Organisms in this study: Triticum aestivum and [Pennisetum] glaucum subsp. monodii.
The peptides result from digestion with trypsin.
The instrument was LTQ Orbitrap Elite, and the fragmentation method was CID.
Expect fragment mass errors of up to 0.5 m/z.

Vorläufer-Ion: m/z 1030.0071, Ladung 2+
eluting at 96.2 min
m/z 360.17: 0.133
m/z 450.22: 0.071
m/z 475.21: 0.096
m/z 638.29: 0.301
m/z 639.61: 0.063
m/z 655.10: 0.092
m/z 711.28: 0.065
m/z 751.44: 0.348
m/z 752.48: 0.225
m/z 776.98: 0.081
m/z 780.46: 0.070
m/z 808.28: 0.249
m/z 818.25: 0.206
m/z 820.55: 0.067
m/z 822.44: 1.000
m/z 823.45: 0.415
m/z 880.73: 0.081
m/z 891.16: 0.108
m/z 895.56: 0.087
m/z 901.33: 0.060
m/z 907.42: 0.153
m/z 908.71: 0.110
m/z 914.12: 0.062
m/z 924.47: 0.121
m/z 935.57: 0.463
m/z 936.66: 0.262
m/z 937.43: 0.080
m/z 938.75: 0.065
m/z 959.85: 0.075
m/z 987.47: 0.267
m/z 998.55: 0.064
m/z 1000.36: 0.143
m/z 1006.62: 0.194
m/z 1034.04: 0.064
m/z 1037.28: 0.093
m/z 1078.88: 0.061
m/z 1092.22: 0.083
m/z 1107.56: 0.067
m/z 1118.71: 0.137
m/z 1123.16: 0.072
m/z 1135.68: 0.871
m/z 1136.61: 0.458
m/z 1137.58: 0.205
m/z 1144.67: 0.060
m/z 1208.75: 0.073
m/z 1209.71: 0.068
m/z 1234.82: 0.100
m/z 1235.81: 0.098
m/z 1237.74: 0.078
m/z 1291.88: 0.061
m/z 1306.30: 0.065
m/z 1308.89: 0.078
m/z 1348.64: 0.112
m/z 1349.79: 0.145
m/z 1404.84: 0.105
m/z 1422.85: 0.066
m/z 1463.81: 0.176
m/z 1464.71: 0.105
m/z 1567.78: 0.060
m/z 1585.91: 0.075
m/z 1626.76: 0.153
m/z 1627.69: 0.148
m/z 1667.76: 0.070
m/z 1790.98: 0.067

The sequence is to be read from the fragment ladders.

The precursor has m/z 1030.0071 and charge 2+, which gives a neutral mass of 2058.000 Da.

Here is the y series, read from the C-terminus and starting from water plus a proton (19.018):
y(n) 360.17: +341.15 = a stretch that the mass alone does not identify
y(n) 475.21: +115.04 = D
y(n) 638.29: +163.08 = Y
y(n) 751.44: +113.15 = L/I
y(n) 822.44: +71.00 = A
y(n) 935.57: +113.13 = L/I
y(n) 1006.62: +71.05 = A
y(n) 1135.68: +129.06 = E
y(n) 1234.82: +99.14 = V
y(n) 1348.64: +113.82 = N
y(n) 1463.81: +115.17 = D
y(n) 1626.76: +162.95 = Y
Step from the final y ion to the whole peptide (MH+): 432.25 = a stretch that the mass alone does not identify

Reading the b ions from the N-terminus, with a proton (1.007) as the start:
b(n) 711.28: +710.27 = a stretch that the mass alone does not identify
b(n) 924.47: +213.19 = a gap that fits G + R, or N + V (order open)
b(n) 1237.74: +313.27 = a stretch that the mass alone does not identify

From these steps alone: <432.25>YDNVEALALYD<341.15>. I and L are not distinguished.

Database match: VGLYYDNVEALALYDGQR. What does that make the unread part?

- VGLY: calculated 432.237, observed 432.25
- GQR: calculated 341.181, observed 341.15
Whole peptide: calculated 2058.006 Da, measured 2058.000.

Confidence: 0.99
Ion assignments: y3 +GQR = 360.17; y4 +D = 475.21; y5 +Y = 638.29; y6 +L = 751.44; y7 +A = 822.44; y8 +L = 935.57; y9 +A = 1006.62; y10 +E = 1135.68; y11 +V = 1234.82; y12 +N = 1348.64; y13 +D = 1463.81; y14 +Y = 1626.76; y15^2+ +Y = 895.56; b6 = 711.28; b8 +NV = 924.47; b11 +EAL = 1237.74; b7-NH3 = 808.28; b8-NH3 = 907.42; b10-NH3 = 1107.56; b14-NH3 = 1567.78; y7 M+1 = 823.45; y8 M+1 = 936.66; y10 M+1 = 1136.61; y11 M+1 = 1235.81; y13 M+1 = 1464.71; y14 M+1 = 1627.69